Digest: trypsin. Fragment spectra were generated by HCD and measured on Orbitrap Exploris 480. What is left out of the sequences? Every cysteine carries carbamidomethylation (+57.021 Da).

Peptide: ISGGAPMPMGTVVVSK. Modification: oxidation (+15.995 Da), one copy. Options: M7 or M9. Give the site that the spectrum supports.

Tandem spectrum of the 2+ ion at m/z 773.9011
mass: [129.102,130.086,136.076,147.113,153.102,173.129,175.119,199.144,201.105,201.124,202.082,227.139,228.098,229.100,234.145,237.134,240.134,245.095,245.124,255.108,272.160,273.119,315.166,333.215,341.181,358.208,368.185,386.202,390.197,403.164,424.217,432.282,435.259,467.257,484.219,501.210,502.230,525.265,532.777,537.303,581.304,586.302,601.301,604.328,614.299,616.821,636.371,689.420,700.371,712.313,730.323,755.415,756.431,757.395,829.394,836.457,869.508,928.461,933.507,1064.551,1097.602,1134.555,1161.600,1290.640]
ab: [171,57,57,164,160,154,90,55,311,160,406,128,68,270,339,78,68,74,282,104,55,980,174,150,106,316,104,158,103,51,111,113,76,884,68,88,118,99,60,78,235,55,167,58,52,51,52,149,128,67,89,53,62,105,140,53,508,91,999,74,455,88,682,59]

It is on M9, making the peptide ISGGAPMPM[Oxidation]GTVVVSK. Putting the modification on M9 matches y9^2 at 467.257, y8 at 836.457 and y9 at 933.507; putting it on M7 does not.

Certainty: confident, 99%
Fragment ions: y1-18 (129.102) | y1-17 (130.086) | y1 (147.113) | a2 (173.129) | int. VV (199.144) | int. PM-28 (201.105) | b2 (201.124) | int. SGG (202.082) | int. PM (229.100) | y2 (234.145) | b3-18 (240.134) | int. PM[Oxidation] (245.095) | int. SGGA (273.119) | b4 (315.166) | y3 (333.215) | a5 (358.208) | b5 (386.202) | int. PM[Oxidation]GT (403.164) | y4 (432.282) | y9-64^2 (435.259) | y9^2 (467.257) | int. PM[Oxidation]GTV (502.230) | y10^2 (532.777) | y11^2 (581.304) | a7 (586.302) | int. PM[Oxidation]GTVV (601.301) | b7 (614.299) | y12^2 (616.821) | y7 (689.420) | y8 (836.457) | y9-64 (869.508) | y9 (933.507) | y10 (1064.551) | y11-64 (1097.602) | y11 (1161.600)